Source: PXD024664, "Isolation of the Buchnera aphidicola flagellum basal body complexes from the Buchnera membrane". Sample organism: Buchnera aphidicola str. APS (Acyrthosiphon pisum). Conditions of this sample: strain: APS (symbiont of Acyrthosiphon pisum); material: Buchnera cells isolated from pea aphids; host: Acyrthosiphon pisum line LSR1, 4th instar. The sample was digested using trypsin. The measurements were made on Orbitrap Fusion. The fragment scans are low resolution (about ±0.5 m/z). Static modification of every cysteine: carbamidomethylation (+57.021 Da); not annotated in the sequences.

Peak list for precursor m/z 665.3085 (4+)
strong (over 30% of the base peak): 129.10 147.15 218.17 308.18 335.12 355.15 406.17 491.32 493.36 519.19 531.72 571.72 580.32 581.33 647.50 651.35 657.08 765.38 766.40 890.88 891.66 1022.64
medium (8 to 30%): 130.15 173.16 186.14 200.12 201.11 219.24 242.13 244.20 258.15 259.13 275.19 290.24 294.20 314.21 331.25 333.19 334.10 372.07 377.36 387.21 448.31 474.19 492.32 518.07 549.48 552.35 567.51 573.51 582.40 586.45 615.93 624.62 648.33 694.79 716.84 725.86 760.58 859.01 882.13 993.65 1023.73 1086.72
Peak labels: 147.15 (y1 +K); 218.17 (y2 +A); 493.36 (y5 +GSM); 580.32 (y6 +S); 651.35 (y7 +A); 765.38 (y8 +N); 377.36 (b3 +KTF); 448.31 (b4 +A); 549.48 (b5 +T); 275.19 (b5++); 406.17 (b7++ +M(ox)D); 531.72 (b9++ +HN); 581.33 (b10++ +V); 725.86 (b13++ +STT); 890.88 (b16++ +SQD); 129.10 (y1-H2O); 200.12 (y2-H2O); 201.11 (y2-NH3); 331.25 (y3-H2O); 760.58 (b14-H2O++); 882.13 (b16-H2O++); 766.40 (y8 isotope)
Likeliest peptide: KTFATM(ox)DHNVSTTSQDINASGSMAK
Reliability: 99%
Calculated mass: 2657.2061 Da | Error: -0.5 ppm | Bonds covered: 14 of 24 | Protein: 3-isopropylmalate dehydratase large subunit (leuC, P56934) | Order taken from the database: K1-F3, M6-D7, H8-N9, S11-T13, S14-D16, G21-M23